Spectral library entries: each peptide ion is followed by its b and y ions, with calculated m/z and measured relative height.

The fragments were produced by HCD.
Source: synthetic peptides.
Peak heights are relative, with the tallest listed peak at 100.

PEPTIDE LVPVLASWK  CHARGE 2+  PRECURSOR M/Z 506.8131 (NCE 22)
1) 147.113[0.1] "y1"
2) 213.160[10.7] "b2"
3) 310.213[0.6] "b3"
4) 400.737[100.0] "y7²⁺"
5) 420.224[0.4] "y3"
6) 450.271[0.1] "y8²⁺"
7) 491.261[0.8] "y4"
8) 593.402[0.1] "b6"
9) 604.345[2.8] "y5"
10) 703.414[0.8] "y6"
11) 800.466[28.3] "y7"

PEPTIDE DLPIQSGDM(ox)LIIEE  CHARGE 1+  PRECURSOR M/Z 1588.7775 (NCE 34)
1) 229.118[11.7] "b2"
2) 326.171[65.8] "b3"
3) 439.255[31.6] "b4"
4) 654.346[35.5] "b6"
5) 711.367[12.4] "b7"
6) 826.394[29.8] "b8"
7) 973.430[84.6] "b9"
8) 1086.514[100.0] "b10"
9) 1199.598[43.1] "b11"
10) 1312.682[10.3] "b12"
11) 1360.667[11.4] "y12"

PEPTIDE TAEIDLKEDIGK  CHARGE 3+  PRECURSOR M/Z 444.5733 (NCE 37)
1) 147.113[73.3] "y1"
2) 173.092[100.0] "b2"
3) 204.134[86.8] "y2"
4) 302.135[17.2] "b3"
5) 317.218[64.9] "y3"
6) 401.737[12.7] "y7²⁺"
7) 432.245[24.9] "y4"
8) 459.251[14.8] "y8²⁺"
9) 515.793[8.6] "y9²⁺"
10) 561.288[53.2] "y5"
11) 689.383[43.7] "y6"
12) 802.467[23.5] "y7"
13) 917.494[31.3] "y8"
14) 1030.578[10.8] "y9"

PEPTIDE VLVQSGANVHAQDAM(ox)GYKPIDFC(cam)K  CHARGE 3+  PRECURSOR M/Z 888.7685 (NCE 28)
1) 147.113[5.8] "y1"
2) 213.160[100.0] "b2"
3) 307.143[8.3] "y2"
4) 312.228[18.9] "b3"
5) 440.287[4.2] "b4"
6) 454.212[25.4] "y3"
7) 527.319[5.3] "b5"
8) 569.239[8.5] "y4"
9) 673.318[5.0] "y11²⁺"
10) 779.376[42.6] "y6"
11) 794.860[2.7] "y13²⁺"
12) 830.379[5.6] "y14²⁺"
13) 898.908[13.3] "y15²⁺"
14) 907.471[4.5] "y7"
15) 948.443[3.2] "y16²⁺"
16) 1040.983[3.2] "y18²⁺"
17) 1069.493[13.9] "y19²⁺"
18) 1106.047[2.5] "b21²⁺"
19) 1113.009[30.7] "y20²⁺"
20) 1127.555[8.5] "y9"
21) 1177.039[6.5] "y21²⁺"
22) 1179.581[5.6] "b22²⁺"
23) 1226.573[12.9] "y22²⁺"
24) 1345.628[4.3] "y11"

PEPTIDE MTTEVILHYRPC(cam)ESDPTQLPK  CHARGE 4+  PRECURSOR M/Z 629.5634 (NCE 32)
1) 147.113[19.3] "y1"
2) 233.095[28.0] "b2"
3) 244.166[100.0] "y2"
4) 342.208[11.4] "y6²⁺"
5) 357.250[14.1] "y3"
6) 485.308[2.5] "y4"
7) 576.611[9.0] "y14³⁺"
8) 614.305[9.0] "y15³⁺"
9) 636.300[4.0] "y11²⁺"
10) 652.000[9.3] "y16³⁺"
11) 683.409[45.1] "y6"
12) 685.023[14.1] "y17³⁺"
13) 714.351[7.1] "y12²⁺"
14) 728.037[13.7] "y18³⁺"
15) 751.368[3.0] "b12²⁺"
16) 761.719[56.8] "y19³⁺"
17) 790.380[4.2] "b20³⁺"
18) 795.402[60.3] "y20³⁺"
19) 795.883[22.9] "y13²⁺"
20) 864.412[40.7] "y14²⁺"
21) 916.919[3.7] "b15²⁺"
22) 920.954[29.0] "y15²⁺"
23) 977.496[20.5] "y16²⁺"
24) 1014.510[5.0] "y9"
25) 1027.030[10.1] "y17²⁺"
26) 1091.552[4.5] "y18²⁺"
27) 1271.594[4.4] "y11"

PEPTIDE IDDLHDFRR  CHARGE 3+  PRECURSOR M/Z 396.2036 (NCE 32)
1) 166.114[0.2] "y2²⁺"
2) 175.119[43.7] "y1"
3) 229.118[5.2] "b2"
4) 239.648[30.8] "y3²⁺"
5) 297.161[4.9] "y4²⁺"
6) 331.220[1.4] "y2"
7) 344.145[3.7] "b3"
8) 365.691[32.8] "y5²⁺"
9) 422.233[100.0] "y6²⁺"
10) 478.288[19.9] "y3"
11) 479.746[54.2] "y7²⁺"
12) 506.746[1.5] "b8²⁺"
13) 537.260[93.5] "y8²⁺"
14) 593.315[9.7] "y4"
15) 709.315[1.0] "b6"
16) 730.374[2.0] "y5"
17) 856.384[0.2] "b7"

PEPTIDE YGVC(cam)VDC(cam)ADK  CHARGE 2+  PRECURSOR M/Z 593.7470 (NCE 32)
1) 147.113[7.6] "y1"
2) 221.092[51.5] "b2"
3) 262.140[7.6] "y2"
4) 320.160[10.7] "b3"
5) 333.177[6.6] "y3"
6) 434.170[14.1] "y7²⁺"
7) 480.191[3.9] "b4"
8) 483.705[5.4] "y8²⁺"
9) 493.208[23.0] "y4"
10) 608.234[37.3] "y5"
11) 694.286[0.7] "b6"
12) 707.303[45.4] "y6"
13) 867.333[100.0] "y7"
14) 966.402[17.2] "y8"
15) 1023.423[42.8] "y9"

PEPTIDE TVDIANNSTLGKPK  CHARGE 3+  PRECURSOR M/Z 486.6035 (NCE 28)
1) 147.113[2.7] "y1"
2) 201.123[43.4] "b2"
3) 244.166[15.2] "y2"
4) 271.687[0.7] "y5²⁺"
5) 316.150[7.5] "b3"
6) 322.211[0.7] "y6²⁺"
7) 365.727[0.8] "y7²⁺"
8) 372.261[1.5] "y3"
9) 422.748[1.3] "y8²⁺"
10) 429.234[0.9] "b4"
11) 429.282[9.6] "y4"
12) 479.769[5.6] "y9²⁺"
13) 500.271[1.3] "b5"
14) 515.288[25.5] "y10²⁺"
15) 542.366[8.3] "y5"
16) 571.830[11.1] "y11²⁺"
17) 614.314[1.5] "b6"
18) 629.344[100.0] "y12²⁺"
19) 643.414[8.4] "y6"
20) 678.878[6.3] "y13²⁺"
21) 728.357[1.7] "b7"
22) 730.446[4.6] "y7"
23) 815.389[1.0] "b8"
24) 844.489[3.9] "y8"
25) 958.532[4.7] "y9"
26) 1029.569[6.2] "y10"

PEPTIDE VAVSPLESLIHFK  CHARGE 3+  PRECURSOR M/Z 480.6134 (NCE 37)
1) 147.113[13.0] "y1"
2) 171.113[100.0] "b2"
3) 216.124[0.5] "y3²⁺"
4) 270.181[12.6] "b3"
5) 272.666[1.1] "y4²⁺"
6) 294.181[47.0] "y2"
7) 357.213[15.2] "b4"
8) 372.724[1.3] "y6²⁺"
9) 431.240[99.0] "y3"
10) 437.245[1.5] "y7²⁺"
11) 454.266[10.2] "b5"
12) 493.787[4.5] "y8²⁺"
13) 542.313[41.1] "y9²⁺"
14) 544.324[31.5] "y4"
15) 567.350[2.1] "b6"
16) 585.830[9.9] "y10²⁺"
17) 657.408[12.8] "y5"
18) 696.393[0.8] "b7"
19) 744.440[55.0] "y6"
20) 873.483[59.5] "y7"
21) 986.567[34.8] "y8"
22) 1083.620[14.6] "y9"
23) 1170.652[6.0] "y10"

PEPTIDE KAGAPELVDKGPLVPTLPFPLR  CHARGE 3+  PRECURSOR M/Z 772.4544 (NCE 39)
1) 175.119[100.0] "y1"
2) 200.139[5.5] "b2"
3) 288.203[21.0] "y2"
4) 328.198[11.9] "b4"
5) 385.256[9.7] "y3"
6) 554.293[12.4] "b6"
7) 629.377[32.8] "y5"
8) 667.377[8.7] "b7"
9) 766.446[5.7] "b8"
10) 843.509[9.6] "y7"
11) 881.473[6.3] "b9"
12) 940.561[69.5] "y8"
13) 1249.767[7.2] "y11"
14) 1306.788[8.6] "y12"

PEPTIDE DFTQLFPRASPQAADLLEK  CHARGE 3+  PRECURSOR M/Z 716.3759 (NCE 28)
1) 147.113[10.8] "y1"
2) 263.103[29.8] "b2"
3) 276.155[4.7] "y2"
4) 364.150[11.3] "b3"
5) 389.239[2.5] "y3"
6) 492.209[7.1] "b4"
7) 492.772[12.2] "y9²⁺"
8) 502.324[6.4] "y4"
9) 605.293[11.6] "b5"
10) 617.350[5.0] "y5"
11) 649.857[2.6] "y12²⁺"
12) 688.388[6.8] "y6"
13) 698.383[78.8] "y13²⁺"
14) 759.425[6.9] "y7"
15) 771.917[100.0] "y14²⁺"
16) 828.459[95.4] "y15²⁺"
17) 892.489[33.7] "y16²⁺"
18) 936.486[4.6] "b17²⁺"
19) 943.013[41.4] "y17²⁺"
20) 984.536[11.2] "y9"
21) 1001.007[7.5] "b18²⁺"
22) 1163.584[5.0] "b10"